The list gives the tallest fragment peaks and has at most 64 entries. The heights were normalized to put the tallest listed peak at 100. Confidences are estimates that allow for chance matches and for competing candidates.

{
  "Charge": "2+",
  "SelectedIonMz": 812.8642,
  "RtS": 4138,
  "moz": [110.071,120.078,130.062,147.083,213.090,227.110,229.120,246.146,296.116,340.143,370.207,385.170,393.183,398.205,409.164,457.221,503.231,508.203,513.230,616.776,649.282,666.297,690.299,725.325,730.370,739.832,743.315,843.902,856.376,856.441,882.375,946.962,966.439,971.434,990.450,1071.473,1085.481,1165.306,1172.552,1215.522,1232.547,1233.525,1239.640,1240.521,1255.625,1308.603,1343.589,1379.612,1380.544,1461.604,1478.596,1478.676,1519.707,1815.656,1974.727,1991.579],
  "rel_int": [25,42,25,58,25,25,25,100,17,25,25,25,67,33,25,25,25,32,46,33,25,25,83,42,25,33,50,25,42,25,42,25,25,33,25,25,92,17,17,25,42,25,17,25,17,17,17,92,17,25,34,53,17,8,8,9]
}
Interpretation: DPTAQTELDNFM(ox)VQ (probable)
Elemental formula: C68H105N17O27S; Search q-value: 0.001
Peaks accounted for: y2 = 246.146, y3 = 393.183, b2 = 213.090, b4 = 385.170, b5 = 513.230, b7 = 743.315, b9 = 971.434, b10 = 1085.481, b11 = 1232.547, b13 = 1478.676, y2-NH3 = 229.120, b11-NH3 = 1215.522, b13-NH3 = 1461.604, internal PTAQ = 398.205, immonium F = 120.078

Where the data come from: The sample: organism: Hordeum vulgare; strain: Golden Promise; material: embryo; extract: phosphopeptide enrichment (HAMMOC, titania). Protease used: trypsin. MS instrument: TripleTOF 5600.